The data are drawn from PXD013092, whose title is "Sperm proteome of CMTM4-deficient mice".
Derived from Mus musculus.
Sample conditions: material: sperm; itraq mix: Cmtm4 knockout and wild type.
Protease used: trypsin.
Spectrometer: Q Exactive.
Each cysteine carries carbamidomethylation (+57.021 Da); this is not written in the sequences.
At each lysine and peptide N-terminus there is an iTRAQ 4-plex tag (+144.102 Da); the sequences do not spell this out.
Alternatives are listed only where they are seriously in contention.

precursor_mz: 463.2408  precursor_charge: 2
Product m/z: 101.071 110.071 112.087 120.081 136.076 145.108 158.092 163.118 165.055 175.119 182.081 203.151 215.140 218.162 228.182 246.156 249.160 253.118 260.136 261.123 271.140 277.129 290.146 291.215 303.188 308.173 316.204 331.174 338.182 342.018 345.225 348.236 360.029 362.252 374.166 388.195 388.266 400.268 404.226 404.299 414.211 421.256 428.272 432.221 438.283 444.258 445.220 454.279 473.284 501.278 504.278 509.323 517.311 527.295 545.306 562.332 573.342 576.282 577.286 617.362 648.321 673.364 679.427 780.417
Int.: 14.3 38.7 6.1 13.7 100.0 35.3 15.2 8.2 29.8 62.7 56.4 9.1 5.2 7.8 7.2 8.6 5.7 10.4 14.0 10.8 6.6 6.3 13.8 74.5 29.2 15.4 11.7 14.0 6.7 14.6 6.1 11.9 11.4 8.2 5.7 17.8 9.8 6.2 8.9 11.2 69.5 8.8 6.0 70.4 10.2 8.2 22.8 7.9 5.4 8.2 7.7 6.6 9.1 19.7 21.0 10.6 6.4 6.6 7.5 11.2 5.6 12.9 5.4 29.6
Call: DATIQAY (confidence 98%)
Molecular formula: C38[13C]3H64N9[15N]O14; Calculated monoisotopic mass: 924.4674 Da; Error: -0.4 ppm; Intensity explained: 40%; Cleavages seen: 6 of 6; Organism: Mus musculus; Termini: one end was not made by the enzyme; Order not fixed by the main ion series: none
Peak labels: 101.071 is imm Q; 136.076 is imm Y; 145.108 is intact tag; 182.081 is y1; 253.118 is y2; 260.136 is b1; 331.174 is b2; 404.226 is a3; 414.211 is b3-H2O; 432.221 is b3; 517.311 is a4; 527.295 is b4-H2O; 545.306 is b4; 673.364 is b5